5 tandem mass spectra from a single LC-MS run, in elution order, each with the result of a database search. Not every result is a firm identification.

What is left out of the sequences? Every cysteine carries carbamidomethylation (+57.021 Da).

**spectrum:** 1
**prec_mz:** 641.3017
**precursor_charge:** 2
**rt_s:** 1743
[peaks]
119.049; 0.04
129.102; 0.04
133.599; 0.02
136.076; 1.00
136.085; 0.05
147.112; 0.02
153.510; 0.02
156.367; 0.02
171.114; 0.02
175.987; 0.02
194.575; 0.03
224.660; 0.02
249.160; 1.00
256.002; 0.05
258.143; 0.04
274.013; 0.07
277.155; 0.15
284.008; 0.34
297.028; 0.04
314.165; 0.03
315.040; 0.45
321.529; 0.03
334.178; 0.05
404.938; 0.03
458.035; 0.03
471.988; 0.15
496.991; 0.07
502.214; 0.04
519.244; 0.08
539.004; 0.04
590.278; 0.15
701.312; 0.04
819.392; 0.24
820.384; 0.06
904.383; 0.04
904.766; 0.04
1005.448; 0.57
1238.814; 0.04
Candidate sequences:
1. YLGETQANQ[Deamidated]EK 0.70
2. YLGETQAN[Deamidated]QEK 0.30
Too few site-determining ions to place the modification firmly.
Annotated peaks (top candidate): 249.160 (a2+); 136.076 (immonium Y); 1005.448 (y9+); 819.392 (y7+); 277.155 (b2+); 590.278 (y5+); 519.244 (y4+); 334.178 (b3+); 502.214 (y4-NH3+); 258.143 (y2-H2O+); 701.312 (y6-NH3+); 129.102 (y1-H2O+); 171.114 (LG internal); 147.112 (y1+)

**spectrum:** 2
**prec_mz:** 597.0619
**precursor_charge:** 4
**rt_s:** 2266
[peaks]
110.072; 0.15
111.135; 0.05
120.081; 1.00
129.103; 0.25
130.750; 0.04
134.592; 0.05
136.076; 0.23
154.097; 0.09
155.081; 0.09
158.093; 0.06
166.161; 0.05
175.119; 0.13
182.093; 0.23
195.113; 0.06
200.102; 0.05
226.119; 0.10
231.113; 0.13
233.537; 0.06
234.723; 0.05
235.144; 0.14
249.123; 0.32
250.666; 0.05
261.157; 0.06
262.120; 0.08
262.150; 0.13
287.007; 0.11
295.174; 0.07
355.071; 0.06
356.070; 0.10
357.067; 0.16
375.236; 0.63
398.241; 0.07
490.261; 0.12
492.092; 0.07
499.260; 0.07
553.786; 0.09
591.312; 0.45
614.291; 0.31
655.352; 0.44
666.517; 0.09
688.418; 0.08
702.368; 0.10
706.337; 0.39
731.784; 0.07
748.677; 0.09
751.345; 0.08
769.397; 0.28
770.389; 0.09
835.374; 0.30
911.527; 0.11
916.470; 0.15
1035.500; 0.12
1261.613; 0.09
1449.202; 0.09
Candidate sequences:
1. QALFGDHVKKPQSLEDTDLSR at M+1 0.90
Chemical formula: C103H166N30O35
Calculated mass: 2383.2132 Da
Order not fixed by the main ion series: Q1-A2, L3-Q12, S13-L14
Annotated peaks: 120.081 (immonium F); 375.236 (y3+); 591.312 (y5+); 706.337 (y6+); 614.291 (b6-H2O+); 835.374 (y7+); 182.093 (b2-H2O+); 110.072 (immonium H); 262.150 (y2+); 175.119 (y1+); 1035.500 (y9+); 490.261 (y4+); 226.119 (PQ internal); 751.345 (b7-H2O+); 499.260 (b5-H2O+); 295.174 (b3-H2O+); 158.093 (y1-NH3+); 261.157 (LF internal); 200.102 (b2+)

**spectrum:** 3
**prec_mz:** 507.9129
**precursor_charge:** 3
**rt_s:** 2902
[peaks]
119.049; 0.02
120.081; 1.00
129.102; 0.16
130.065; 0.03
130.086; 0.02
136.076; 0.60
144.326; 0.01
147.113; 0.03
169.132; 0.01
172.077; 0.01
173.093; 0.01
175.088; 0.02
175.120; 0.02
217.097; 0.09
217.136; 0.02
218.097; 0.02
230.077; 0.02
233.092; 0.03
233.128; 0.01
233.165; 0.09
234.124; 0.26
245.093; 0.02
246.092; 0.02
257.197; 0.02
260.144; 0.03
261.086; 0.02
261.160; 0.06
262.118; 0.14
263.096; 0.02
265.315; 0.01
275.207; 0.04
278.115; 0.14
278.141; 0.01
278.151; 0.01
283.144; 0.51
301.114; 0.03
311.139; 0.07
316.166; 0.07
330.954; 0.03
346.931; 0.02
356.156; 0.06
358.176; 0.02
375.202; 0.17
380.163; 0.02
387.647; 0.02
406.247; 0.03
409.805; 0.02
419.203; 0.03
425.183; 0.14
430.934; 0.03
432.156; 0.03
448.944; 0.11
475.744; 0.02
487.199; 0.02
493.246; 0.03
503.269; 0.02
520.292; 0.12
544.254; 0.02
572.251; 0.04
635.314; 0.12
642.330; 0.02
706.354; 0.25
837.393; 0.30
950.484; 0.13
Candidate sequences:
1. FYNFLMADNMKK 0.99
Chemical formula: C70H104N16O18S2
Calculated mass: 1520.7156 Da
Order not fixed by the main ion series: F1-Y2
Annotated peaks: 120.081 (immonium F); 136.076 (immonium Y); 283.144 (a2+); 837.393 (y7+); 234.124 (NF-CO internal); 706.354 (y6+); 375.202 (NFL internal); 129.102 (y1-H2O+); 425.183 (b3+); 262.118 (NF internal); 278.115 (YN internal); 950.484 (y8+); 520.292 (y4+); 635.314 (y5+); 233.165 (FL-CO internal); 311.139 (b2+); 261.160 (FL internal); 275.207 (y2+); 572.251 (b4+); 301.114 (ADN internal); 147.113 (y1+); 432.156 (MADN internal); 260.144 (MK internal); 419.203 (y7++); 406.247 (y3+); 503.269 (y4-NH3+); 475.744 (y8++); 130.086 (y1-NH3+); 544.254 (a4+); 257.197 (y2-H2O+); 246.092 (NM internal); 230.077 (DN internal); 218.097 (NM-CO internal)

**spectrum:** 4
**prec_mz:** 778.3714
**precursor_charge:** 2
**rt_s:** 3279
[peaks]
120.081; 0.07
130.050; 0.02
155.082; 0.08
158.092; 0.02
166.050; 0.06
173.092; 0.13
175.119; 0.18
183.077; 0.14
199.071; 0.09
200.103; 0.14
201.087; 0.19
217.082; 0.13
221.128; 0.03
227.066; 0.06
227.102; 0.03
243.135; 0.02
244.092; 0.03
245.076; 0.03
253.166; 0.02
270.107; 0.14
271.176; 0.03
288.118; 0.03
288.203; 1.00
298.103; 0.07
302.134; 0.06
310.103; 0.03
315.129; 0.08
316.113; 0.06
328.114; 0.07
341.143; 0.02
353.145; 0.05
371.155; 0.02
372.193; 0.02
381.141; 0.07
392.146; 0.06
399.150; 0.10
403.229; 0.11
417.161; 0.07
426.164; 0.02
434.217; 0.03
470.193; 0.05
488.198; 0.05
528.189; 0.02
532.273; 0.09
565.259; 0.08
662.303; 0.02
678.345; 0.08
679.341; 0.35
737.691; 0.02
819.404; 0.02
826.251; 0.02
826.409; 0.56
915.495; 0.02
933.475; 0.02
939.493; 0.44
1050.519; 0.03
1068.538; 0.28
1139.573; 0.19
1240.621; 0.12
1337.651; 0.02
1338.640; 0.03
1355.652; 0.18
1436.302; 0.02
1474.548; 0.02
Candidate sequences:
1. AQ[Deamidated]DTAELFFEDIR 0.99
Chemical formula: C69H102N16O25
Calculated mass: 1554.7202 Da
Order not fixed by the main ion series: A1-Q2
Annotated peaks: 288.203 (y2+); 826.409 (y6+); 939.493 (y7+); 679.341 (y5+); 1068.538 (y8+); 1139.573 (y9+); 201.087 (b2+); 175.119 (y1+); 1355.652 (y11+); 183.077 (b2-H2O+); 173.092 (a2+); 217.082 (DT internal); 1240.621 (y10+); 403.229 (y3+); 399.150 (b4-H2O+); 199.071 (DT-H2O internal); 532.273 (y4+); 417.161 (b4+); 298.103 (b3-H2O+); 120.081 (immonium F); 392.146 (FED internal); 316.113 (b3+); 302.134 (TAE internal); 488.198 (b5+); 470.193 (b5-H2O+); 245.076 (Q[Deamidated]D internal); 288.118 (a3+); 1050.519 (y8-H2O+); 271.176 (y2-NH3+); 158.092 (y1-NH3+); 243.135 (EL internal)

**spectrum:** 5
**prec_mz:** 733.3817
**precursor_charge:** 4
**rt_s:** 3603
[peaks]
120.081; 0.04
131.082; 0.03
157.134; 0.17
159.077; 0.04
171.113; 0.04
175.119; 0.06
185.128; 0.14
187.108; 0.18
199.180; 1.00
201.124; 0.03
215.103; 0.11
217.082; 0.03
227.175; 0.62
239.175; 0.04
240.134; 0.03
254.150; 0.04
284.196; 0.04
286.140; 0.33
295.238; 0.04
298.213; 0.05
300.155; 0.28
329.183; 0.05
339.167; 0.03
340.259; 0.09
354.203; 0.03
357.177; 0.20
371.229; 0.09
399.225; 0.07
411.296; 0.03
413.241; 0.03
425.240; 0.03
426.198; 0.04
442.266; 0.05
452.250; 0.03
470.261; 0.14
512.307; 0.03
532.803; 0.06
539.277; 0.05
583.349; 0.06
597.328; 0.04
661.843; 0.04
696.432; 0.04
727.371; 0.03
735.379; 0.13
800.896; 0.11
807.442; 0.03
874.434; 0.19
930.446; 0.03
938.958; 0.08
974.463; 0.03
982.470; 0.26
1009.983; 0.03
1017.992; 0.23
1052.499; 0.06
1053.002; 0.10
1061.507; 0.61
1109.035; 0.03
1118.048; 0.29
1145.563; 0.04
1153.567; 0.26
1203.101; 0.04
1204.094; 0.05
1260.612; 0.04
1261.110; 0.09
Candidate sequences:
1. LLIADVAISASEFMFEETRNYVKQR 0.99
Chemical formula: C131H208N34O40S
Calculated mass: 2929.5008 Da
Order not fixed by the main ion series: T18-R19, N20-Q24
Annotated peaks: 199.180 (a2+); 227.175 (b2+); 1061.507 (y17++); 286.140 (ADV internal); 1118.048 (y18++); 300.155 (IAD internal); 1153.567 (y19++); 982.470 (y15++); 1017.992 (y16++); 357.177 (ADVA internal); 874.434 (y13++); 187.108 (DV-CO internal); 157.134 (IA-CO internal); 185.128 (IA internal); 735.379 (y11++); 215.103 (DV internal); 800.896 (y12++); 1053.002 (y17-NH3++); 1261.110 (y21++ 13C); 371.229 (VAIS internal); 340.259 (b3+); 938.958 (y14++); 399.225 (IADV internal); 532.803 (y8++); 175.119 (y1+); 1052.499 (y17-H2O++); 298.213 (LIA internal); 1203.101 (y20++); 1260.612 (y21++); 696.432 (b7+); 661.843 (y10++); 284.196 (VAI internal); 159.077 (SA internal); 120.081 (immonium F); 597.328 (y9++); 171.113 (VA internal); 201.124 (IS internal); 131.082 (SA-CO internal); 413.241 (LIAD internal); 217.082 (SE internal); 930.446 (y14-NH3++); 411.296 (b4+); 1109.035 (y18-H2O++); 807.442 (y6+)

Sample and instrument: Taxonomy: Homo sapiens. The digesting enzyme was trypsin. Dissociation method: HCD.